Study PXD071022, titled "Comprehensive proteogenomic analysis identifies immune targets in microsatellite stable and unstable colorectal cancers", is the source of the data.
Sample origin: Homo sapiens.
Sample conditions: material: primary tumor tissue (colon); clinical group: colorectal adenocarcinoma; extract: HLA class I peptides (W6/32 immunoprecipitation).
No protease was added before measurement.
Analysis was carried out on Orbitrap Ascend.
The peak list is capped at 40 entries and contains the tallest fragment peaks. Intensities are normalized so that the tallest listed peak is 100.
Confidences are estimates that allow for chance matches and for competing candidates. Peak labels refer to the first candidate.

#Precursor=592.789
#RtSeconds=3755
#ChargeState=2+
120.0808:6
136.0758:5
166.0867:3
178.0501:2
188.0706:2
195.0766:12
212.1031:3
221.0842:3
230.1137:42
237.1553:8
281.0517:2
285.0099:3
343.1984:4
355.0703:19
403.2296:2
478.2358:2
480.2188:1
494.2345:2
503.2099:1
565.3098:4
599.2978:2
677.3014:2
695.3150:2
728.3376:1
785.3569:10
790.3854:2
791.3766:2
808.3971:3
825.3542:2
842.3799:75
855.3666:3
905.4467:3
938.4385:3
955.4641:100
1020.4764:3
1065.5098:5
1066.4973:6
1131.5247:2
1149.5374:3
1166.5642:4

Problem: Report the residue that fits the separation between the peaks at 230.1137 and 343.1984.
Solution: The observed gap, 113.0847, agrees with the residue mass of leucine or isoleucine (L/I), 113.0841.

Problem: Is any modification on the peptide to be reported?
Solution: Negative.

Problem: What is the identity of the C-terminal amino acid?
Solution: Phenylalanine (F).

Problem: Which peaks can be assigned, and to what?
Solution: 166.0867 [y1 +F]; 599.2978 [y4 +RYN]; 728.3376 [y5 +E]; 785.3569 [y6 +G]; 842.3799 [y7 +G]; 955.4641 [y8 +I]; 478.2358 [y8++]; 230.1137 [b2 +TQ]; 343.1984 [b3 +I]; 905.4467 [b8]; 825.3542 [y7-NH3]; 938.4385 [y8-NH3]; 1065.5098 [y9-H2O]; 1066.4973 [y9-NH3]; 212.1031 [b2-H2O]; 120.0808 [imm(F)]; 136.0758 [imm(Y)]

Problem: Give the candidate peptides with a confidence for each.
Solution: TQIGGERYNF (firm)

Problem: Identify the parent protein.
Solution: T-complex protein 1 subunit eta (CCT7, Q99832), residues 351 to 360.

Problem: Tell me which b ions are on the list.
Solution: b2, b3 and b8.

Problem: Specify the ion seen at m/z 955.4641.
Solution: The annotation at m/z 955.4641 is y8, which stands for the last 8 residues (IGGERYNF), charge 1+.